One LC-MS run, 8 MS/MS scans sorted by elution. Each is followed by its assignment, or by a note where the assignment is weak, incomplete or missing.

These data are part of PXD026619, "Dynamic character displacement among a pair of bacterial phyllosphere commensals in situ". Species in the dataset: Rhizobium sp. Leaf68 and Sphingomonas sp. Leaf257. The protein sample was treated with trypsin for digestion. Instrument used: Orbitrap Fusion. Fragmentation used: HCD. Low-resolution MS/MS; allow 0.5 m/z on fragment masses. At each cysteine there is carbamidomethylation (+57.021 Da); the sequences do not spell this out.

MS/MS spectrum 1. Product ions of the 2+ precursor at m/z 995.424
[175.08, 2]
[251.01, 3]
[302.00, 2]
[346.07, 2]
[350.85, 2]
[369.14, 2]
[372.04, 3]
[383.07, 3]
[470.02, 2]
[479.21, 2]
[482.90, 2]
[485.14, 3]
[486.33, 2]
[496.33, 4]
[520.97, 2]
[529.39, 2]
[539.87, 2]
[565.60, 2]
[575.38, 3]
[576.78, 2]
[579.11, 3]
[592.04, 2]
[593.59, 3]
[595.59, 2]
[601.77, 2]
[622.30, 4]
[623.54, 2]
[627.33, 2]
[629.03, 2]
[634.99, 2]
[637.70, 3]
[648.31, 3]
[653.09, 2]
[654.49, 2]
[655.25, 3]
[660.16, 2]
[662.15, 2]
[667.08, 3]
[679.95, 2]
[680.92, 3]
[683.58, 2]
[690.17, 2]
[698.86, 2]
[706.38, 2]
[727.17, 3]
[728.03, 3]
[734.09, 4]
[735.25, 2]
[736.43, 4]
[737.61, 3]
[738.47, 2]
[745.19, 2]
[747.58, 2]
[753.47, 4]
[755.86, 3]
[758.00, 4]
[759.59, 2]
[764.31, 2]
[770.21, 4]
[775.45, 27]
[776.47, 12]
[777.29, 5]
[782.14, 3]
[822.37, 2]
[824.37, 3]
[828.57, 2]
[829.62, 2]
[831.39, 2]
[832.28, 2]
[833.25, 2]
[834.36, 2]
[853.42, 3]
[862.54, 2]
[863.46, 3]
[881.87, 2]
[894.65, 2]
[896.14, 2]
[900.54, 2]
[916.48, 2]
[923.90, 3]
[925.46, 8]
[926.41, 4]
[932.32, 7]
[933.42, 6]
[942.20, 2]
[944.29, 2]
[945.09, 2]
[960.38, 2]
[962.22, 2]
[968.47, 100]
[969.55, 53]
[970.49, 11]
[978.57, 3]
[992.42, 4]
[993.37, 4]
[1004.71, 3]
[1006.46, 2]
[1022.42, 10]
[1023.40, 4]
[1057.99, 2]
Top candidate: unassigned

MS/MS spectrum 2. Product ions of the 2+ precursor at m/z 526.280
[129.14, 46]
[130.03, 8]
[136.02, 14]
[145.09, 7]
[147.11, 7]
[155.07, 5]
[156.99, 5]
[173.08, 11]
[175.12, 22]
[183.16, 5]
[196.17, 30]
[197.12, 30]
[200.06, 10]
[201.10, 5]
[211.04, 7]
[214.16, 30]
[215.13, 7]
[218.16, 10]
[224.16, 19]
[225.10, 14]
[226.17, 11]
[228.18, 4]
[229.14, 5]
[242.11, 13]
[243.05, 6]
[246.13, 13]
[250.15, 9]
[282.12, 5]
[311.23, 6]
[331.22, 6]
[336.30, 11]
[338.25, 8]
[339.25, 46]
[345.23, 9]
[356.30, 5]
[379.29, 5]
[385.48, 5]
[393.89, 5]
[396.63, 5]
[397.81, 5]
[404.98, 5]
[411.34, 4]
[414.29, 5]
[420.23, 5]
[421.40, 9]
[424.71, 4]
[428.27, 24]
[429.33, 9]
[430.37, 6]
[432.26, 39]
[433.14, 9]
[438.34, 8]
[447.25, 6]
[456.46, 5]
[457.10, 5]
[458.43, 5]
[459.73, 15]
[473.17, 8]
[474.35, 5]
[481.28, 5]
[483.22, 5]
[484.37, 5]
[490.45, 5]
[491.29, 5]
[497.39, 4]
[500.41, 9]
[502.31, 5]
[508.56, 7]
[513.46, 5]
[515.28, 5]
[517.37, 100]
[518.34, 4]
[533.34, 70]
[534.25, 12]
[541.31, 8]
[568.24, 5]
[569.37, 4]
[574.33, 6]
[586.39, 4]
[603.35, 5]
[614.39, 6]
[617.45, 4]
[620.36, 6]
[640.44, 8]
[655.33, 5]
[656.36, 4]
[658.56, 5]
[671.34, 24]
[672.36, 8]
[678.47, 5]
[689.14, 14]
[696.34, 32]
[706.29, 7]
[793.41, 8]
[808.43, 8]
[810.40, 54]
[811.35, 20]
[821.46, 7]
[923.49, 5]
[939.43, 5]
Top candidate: QLYKSAGER, probability 75%; alternatively none of these, probability 25%
Labelled peaks:
- 175.12: y1 +R
- 432.26: y4 +AGE
- 810.40: y7 +YKS
- 923.49: y8 +L
- 242.11: b2 +QL
- 533.34: b4 +YK
- 620.36: b5 +S
- 414.29: y4-H2O
- 793.41: y7-NH3
- 224.16: b2-H2O
- 515.28: b4-H2O
- 603.35: b5-NH3
- 214.16: a2
- 517.37: prec-H2O(2+)
- 136.02: immonium Y
- 433.14: y4 13C
- 534.25: b4 13C
- 811.35: y7 13C

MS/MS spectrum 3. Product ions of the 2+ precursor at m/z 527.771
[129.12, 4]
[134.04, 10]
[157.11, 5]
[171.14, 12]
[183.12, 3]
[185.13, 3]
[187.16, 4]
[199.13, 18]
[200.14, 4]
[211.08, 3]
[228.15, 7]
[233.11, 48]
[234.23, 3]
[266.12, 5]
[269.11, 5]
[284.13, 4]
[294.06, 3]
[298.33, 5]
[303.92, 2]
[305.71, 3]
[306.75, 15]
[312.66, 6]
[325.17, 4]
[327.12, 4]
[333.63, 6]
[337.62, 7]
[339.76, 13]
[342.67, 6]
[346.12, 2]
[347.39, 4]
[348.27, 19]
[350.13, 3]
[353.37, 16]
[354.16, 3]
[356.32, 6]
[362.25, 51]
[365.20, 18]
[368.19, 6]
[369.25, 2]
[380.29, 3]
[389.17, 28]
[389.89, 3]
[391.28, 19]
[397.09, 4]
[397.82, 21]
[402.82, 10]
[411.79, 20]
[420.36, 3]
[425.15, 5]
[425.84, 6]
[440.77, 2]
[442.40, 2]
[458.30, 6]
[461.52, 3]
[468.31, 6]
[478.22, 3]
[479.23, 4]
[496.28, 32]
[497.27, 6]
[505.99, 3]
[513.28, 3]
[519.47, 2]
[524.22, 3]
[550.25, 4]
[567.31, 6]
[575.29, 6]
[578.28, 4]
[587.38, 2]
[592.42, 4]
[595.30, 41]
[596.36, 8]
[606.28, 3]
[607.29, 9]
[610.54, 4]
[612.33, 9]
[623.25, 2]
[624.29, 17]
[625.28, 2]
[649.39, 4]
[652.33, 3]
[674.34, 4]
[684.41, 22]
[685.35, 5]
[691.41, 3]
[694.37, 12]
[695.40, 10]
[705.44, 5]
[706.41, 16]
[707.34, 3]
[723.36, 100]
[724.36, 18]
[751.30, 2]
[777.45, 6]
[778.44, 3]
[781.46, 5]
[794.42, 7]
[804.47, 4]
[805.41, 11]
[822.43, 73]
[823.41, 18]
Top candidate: VQHMVQVVD, probability 98%
Calculated mass: 1053.5277 Da
Bonds covered: 7 of 8
Source protein: Large ribosomal subunit protein uL30 (rpmD, A0A147J9Q8)
Labelled peaks:
- 134.04: y1 +D
- 233.11: y2 +V
- 228.15: b2 +VQ
- 365.20: b3 +H
- 496.28: b4 +M
- 595.30: b5 +V
- 723.36: b6 +Q
- 362.25: b6(2+)
- 822.43: b7 +V
- 411.79: b7(2+)
- 211.08: b2-NH3
- 348.27: b3-NH3
- 479.23: b4-NH3
- 578.28: b5-NH3
- 705.44: b6-H2O
- 706.41: b6-NH3
- 804.47: b7-H2O
- 805.41: b7-NH3
- 497.27: b4 13C
- 596.36: b5 13C
- 707.34: b6-NH3 13C
- 724.36: b6 13C
- 823.41: b7 13C

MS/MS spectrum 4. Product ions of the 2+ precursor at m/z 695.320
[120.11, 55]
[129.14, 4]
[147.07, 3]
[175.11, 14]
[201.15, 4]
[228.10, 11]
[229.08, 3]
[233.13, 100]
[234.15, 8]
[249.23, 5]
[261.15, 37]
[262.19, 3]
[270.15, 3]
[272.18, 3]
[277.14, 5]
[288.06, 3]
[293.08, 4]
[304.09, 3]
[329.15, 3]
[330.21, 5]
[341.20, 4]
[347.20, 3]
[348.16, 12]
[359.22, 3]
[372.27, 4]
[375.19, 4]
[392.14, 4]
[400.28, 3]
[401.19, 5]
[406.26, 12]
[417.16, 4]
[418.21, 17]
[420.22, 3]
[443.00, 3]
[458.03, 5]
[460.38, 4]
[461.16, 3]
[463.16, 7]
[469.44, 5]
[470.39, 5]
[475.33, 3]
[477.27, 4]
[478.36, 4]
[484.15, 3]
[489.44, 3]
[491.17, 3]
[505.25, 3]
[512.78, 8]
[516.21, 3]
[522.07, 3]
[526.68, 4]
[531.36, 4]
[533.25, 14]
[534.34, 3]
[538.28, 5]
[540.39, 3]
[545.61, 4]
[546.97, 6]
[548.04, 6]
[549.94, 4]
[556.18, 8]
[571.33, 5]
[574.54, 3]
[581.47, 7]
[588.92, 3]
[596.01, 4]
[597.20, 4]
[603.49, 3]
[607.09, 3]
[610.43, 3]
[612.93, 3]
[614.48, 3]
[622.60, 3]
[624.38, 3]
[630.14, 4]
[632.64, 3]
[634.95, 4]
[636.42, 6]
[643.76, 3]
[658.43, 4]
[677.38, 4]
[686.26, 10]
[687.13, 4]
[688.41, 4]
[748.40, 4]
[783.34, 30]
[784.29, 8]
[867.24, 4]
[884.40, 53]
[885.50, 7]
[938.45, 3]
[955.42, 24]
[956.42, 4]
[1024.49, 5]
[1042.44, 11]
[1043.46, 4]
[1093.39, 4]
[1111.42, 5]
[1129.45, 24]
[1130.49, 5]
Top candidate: FLSSATSYDQDR, probability 95%
Calculated mass: 1388.6208 Da
Bonds covered: 8 of 11
Source protein: Outer membrane protein assembly factor BamA (bamA, A0ABU5LVK4)
Labelled peaks:
- 175.11: y1 +R
- 418.21: y3 +QD
- 533.25: y4 +D
- 783.34: y6 +SY
- 884.40: y7 +T
- 955.42: y8 +A
- 1042.44: y9 +S
- 1129.45: y10 +S
- 261.15: b2 +FL
- 348.16: b3 +S
- 272.18: y2-H2O
- 401.19: y3-NH3
- 516.21: y4-NH3
- 1024.49: y9-H2O
- 1111.42: y10-H2O
- 330.21: b3-H2O
- 417.16: b4-H2O
- 233.13: a2
- 686.26: prec-H2O(2+)
- 534.34: y4 13C
- 784.29: y6 13C
- 885.50: y7 13C
- 956.42: y8 13C
- 1043.46: y9 13C
- 1130.49: y10 13C

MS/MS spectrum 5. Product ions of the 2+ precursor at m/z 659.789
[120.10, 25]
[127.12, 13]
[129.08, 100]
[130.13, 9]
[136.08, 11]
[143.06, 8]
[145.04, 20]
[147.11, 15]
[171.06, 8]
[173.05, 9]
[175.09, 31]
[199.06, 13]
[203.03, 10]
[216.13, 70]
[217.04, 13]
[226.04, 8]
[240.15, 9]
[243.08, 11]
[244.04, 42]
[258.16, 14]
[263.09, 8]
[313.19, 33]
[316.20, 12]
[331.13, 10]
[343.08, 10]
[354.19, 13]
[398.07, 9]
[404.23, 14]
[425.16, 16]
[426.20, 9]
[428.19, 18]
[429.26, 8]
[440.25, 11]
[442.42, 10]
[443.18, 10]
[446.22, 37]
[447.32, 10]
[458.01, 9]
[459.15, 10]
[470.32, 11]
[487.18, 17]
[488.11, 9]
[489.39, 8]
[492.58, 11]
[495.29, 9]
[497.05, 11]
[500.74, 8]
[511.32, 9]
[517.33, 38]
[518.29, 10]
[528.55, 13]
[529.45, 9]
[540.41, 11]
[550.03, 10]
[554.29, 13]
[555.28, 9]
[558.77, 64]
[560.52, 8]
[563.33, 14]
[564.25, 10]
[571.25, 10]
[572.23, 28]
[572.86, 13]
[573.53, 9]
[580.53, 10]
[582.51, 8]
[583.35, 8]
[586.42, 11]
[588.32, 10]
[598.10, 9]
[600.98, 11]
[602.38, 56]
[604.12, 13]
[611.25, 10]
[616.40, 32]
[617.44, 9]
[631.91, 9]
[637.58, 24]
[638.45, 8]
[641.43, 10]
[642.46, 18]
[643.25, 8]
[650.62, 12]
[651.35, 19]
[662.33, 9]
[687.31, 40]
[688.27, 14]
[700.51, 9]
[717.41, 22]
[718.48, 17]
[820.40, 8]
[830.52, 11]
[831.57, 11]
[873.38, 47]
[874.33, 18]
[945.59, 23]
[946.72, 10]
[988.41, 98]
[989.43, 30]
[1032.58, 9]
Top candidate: DSKDWDFYSR, probability 99%
Calculated mass: 1317.5626 Da
Bonds covered: 7 of 9
Labelled peaks:
- 425.16: y3 +YSR
- 572.23: y4 +F
- 687.31: y5 +D
- 873.38: y6 +W
- 988.41: y7 +D
- 558.77: y8(2+) +K
- 602.38: y9(2+) +S
- 203.03: b2 +DS
- 331.13: b3 +K
- 446.22: b4 +D
- 554.29: y4-H2O
- 313.19: b3-H2O
- 428.19: b4-H2O
- 175.09: y1 or a2
- 120.10: immonium F
- 136.08: immonium Y
- 447.32: b4 13C
- 688.27: y5 13C
- 874.33: y6 13C
- 989.43: y7 13C

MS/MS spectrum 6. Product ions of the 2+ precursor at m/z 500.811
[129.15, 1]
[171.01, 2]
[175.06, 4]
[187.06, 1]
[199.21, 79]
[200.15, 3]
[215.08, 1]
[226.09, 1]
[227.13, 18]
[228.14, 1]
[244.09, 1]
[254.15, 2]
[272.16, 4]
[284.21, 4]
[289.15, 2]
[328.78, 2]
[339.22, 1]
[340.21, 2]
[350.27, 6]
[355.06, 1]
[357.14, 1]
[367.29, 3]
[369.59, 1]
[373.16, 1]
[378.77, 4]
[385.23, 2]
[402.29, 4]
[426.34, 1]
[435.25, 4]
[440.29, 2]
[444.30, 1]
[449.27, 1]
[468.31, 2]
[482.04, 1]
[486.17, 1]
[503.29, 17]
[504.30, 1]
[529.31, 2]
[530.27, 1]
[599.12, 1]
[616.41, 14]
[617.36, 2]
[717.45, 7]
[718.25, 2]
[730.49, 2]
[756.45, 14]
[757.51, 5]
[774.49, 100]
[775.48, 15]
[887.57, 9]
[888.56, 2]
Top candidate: IIGTLTLNR, probability 99%
Calculated mass: 999.6077 Da
Bonds covered: 7 of 8
Labelled peaks:
- 175.06: y1 +R
- 402.29: y3 +LN
- 503.29: y4 +T
- 616.41: y5 +L
- 717.45: y6 +T
- 774.49: y7 +G
- 887.57: y8 +I
- 227.13: b2 +II
- 284.21: b3 +G
- 272.16: y2-NH3
- 350.27: y6-H2O(2+)
- 756.45: y7-H2O
- 378.77: y7-H2O(2+)
- 435.25: y8-H2O(2+)
- 367.29: b4-H2O
- 199.21: a2
- 504.30: y4 13C
- 617.36: y5 13C
- 718.25: y6 13C
- 775.48: y7 13C
- 888.56: y8 13C

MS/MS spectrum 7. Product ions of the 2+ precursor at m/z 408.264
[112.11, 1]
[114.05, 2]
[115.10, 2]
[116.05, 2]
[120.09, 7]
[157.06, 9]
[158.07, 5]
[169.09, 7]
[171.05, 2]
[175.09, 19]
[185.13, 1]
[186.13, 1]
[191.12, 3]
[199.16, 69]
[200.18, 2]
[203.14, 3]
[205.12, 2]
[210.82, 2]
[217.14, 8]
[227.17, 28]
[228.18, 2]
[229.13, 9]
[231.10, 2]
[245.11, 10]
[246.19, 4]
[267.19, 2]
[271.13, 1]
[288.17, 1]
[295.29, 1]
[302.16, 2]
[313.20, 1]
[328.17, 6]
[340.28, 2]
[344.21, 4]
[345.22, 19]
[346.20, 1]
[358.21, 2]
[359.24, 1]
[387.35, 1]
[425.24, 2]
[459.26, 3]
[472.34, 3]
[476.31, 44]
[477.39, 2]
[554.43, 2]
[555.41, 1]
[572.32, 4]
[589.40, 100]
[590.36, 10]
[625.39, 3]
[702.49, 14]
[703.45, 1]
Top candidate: LLLMVAR, probability 98%
Calculated mass: 814.5099 Da
Bonds covered: 6 of 6
Source protein: Sigma-54 dependent transcriptional regulator (N4G62_01040, A0ABU5LLI1)
Labelled peaks:
- 175.09: y1 +R
- 246.19: y2 +A
- 345.22: y3 +V
- 476.31: y4 +M
- 589.40: y5 +L
- 702.49: y6 +L
- 227.17: b2 +LL
- 157.06: y1-H2O
- 229.13: y2-NH3
- 328.17: y3-NH3
- 459.26: y4-NH3
- 572.32: y5-NH3
- 199.16: a2
- 477.39: y4 13C
- 590.36: y5 13C
- 703.45: y6 13C

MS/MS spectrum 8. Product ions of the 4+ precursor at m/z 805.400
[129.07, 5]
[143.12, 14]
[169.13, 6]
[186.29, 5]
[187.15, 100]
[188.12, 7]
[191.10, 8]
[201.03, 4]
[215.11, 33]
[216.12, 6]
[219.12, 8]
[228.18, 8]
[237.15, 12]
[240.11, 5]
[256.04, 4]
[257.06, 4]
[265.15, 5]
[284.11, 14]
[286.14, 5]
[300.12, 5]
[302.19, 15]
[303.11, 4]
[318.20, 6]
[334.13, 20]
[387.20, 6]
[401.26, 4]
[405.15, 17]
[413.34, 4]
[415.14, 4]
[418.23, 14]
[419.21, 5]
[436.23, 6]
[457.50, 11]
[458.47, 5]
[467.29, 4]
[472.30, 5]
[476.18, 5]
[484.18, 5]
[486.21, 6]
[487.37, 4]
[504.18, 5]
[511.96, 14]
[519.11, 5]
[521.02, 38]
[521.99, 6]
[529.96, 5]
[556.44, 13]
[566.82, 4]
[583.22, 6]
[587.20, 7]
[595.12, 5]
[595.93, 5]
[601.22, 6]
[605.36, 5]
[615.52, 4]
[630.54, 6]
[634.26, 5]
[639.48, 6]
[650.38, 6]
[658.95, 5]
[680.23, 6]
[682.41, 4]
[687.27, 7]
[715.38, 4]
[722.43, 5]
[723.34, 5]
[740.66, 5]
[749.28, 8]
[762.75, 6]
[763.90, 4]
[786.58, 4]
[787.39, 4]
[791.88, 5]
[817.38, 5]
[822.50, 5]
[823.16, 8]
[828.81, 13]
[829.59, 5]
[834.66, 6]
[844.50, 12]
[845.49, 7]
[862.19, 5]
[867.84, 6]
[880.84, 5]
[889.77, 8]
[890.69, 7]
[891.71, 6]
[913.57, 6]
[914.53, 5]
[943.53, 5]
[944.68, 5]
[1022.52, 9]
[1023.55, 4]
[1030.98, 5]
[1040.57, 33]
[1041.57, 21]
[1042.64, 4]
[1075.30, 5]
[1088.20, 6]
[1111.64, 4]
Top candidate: unknown